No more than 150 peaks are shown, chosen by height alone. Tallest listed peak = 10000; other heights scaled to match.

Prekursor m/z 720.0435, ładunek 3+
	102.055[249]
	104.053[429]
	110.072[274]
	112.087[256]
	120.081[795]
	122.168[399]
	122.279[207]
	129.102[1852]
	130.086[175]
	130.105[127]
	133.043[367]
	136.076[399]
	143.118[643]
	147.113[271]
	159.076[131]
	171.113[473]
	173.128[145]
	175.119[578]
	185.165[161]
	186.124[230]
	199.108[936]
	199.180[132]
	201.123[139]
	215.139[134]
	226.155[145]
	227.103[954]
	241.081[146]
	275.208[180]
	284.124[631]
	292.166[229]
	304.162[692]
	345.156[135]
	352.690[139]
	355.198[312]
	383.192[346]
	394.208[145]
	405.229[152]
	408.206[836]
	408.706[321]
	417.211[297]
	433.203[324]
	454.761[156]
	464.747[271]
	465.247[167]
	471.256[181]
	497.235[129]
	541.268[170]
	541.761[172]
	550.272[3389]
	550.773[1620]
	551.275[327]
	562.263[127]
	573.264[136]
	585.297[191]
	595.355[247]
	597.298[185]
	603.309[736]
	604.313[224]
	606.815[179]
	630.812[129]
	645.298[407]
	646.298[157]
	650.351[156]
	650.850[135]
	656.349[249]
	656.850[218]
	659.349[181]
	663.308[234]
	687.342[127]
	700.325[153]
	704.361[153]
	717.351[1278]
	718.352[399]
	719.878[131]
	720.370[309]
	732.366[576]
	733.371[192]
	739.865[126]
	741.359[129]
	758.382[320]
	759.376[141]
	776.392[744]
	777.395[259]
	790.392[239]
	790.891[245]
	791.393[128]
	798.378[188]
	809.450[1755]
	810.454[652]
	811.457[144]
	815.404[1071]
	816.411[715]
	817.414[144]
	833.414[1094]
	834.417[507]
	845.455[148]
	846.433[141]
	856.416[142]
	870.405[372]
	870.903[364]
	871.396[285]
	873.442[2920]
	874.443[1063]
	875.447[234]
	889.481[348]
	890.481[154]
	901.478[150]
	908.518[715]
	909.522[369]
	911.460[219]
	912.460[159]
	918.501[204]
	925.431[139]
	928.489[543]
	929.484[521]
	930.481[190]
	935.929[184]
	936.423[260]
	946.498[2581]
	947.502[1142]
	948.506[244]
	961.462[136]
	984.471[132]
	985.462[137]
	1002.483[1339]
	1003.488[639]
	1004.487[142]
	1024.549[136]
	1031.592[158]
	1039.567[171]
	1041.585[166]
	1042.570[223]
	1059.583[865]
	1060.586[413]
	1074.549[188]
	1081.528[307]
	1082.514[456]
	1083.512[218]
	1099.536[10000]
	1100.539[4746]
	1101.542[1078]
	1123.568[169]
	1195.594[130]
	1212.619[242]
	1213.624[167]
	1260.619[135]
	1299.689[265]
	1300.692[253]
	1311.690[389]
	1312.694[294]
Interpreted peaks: y1 (175.119), y2 (304.162), y3 (433.203), y5 (603.309), y6 (717.351), y8 (873.442), y9 (1002.483), y10 (1099.536), y10^2+ (550.272), y11 (1212.619), y11^2+ (606.815), b2 (171.113), b5 (471.256), b6 (585.297), b7 (732.366), b8 (833.414), b8^2+ (417.211), b9 (946.498), b10 (1059.583), y6-NH3 (700.325), y8-NH3 (856.416), y9-H2O (984.471), y9-NH3 (985.462), y10-H2O (1081.528), y10-NH3 (1082.514), y10-H2O^2+ (541.268), y10-NH3^2+ (541.761), y11-NH3 (1195.594), b8-H2O (815.404), b8-H2O^2+ (408.206), b9-H2O (928.489), b9-H2O^2+ (464.747), a2 (143.118), a9 (918.501), a10 (1031.592), GK internal (186.124), PE-CO internal (199.108), TL internal (215.139), PE internal (227.103), PEG internal (284.124), PEGV internal (383.192), PEGVN internal (497.235), imm. E (102.055), imm. R-NH3 (112.087), imm. F (120.081), b8-H2O^2+ iso1 (408.706), b9-H2O^2+ iso1 (465.247), y10^2+ iso1 (550.773), y10^2+ iso2 (551.275), y5 iso1 (604.313), y6 iso1 (718.352), b7 iso1 (733.371), b8-H2O iso1 (816.411), b8-H2O iso2 (817.414), b8 iso1 (834.417), y8 iso1 (874.443), y8 iso2 (875.447), b9 iso1 (947.502), b9 iso2 (948.506), y9 iso1 (1003.488), y9 iso2 (1004.487), b10 iso1 (1060.586), y10-NH3 iso1 (1083.512), y10 iso1 (1100.539), y10 iso2 (1101.542), y11 iso1 (1213.624)
Putative peptide: AVGKDNFTLIPEGVNGIEER, almost certain, 99%
Mods: none
Calculated monoisotopic mass: 2157.1066 Da
Intensity explained: 70%
Bonds covered: 14 of 19
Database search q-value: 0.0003
Protein: Dihydropyrimidinase-related protein 1 (CRMP1, Q14194)
Protein positions: 342-361
Protein's organism: Homo sapiens
Measured neutral mass: 2157.109 Da

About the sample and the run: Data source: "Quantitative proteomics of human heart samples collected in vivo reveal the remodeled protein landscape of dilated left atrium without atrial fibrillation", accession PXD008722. The sample was taken from Homo sapiens. Recorded for this sample: material: right atrium biopsy; clinical group: mitral valve regurgitation; fraction: 1. Enzyme: trypsin. Run on Q Exactive, fragmented with HCD.